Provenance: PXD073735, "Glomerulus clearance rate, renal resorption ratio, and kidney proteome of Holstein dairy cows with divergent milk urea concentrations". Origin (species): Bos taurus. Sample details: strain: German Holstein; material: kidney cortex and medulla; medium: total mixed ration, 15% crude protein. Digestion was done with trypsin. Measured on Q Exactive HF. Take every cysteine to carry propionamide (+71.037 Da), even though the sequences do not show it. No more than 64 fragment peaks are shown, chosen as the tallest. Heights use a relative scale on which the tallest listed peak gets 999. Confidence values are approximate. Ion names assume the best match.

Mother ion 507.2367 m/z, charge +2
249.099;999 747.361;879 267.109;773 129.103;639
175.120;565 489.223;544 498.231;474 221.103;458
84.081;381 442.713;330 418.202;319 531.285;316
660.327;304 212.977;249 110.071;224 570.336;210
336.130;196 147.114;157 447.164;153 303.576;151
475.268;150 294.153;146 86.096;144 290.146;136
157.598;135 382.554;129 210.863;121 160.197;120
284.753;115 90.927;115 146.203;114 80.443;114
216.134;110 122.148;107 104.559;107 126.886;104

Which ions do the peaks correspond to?
175.120 = y1, 290.146 = y2, 418.202 = y3, 531.285 = y4, 660.327 = y5, 747.361 = y6, 442.713 = y7²⁺, 267.109 = b2, 249.099 = b2-H2O, 336.130 = b3-H2O, 498.231 = precursor-H2O²⁺, 86.096 = Imm-L/I, 110.071 = Imm-H

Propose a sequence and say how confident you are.
EHSELQDR [99%]

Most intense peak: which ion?
For m/z 249.099, the assignment is b2-H2O: the first 2 residues (EH), charge 1+ after loss of water.

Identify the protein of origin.
B-cell receptor-associated protein 29 (BCAP29, Q32KL9), residues 225 to 232.

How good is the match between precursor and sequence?
Error +1.4 ppm vs. calculated m/z 507.2360.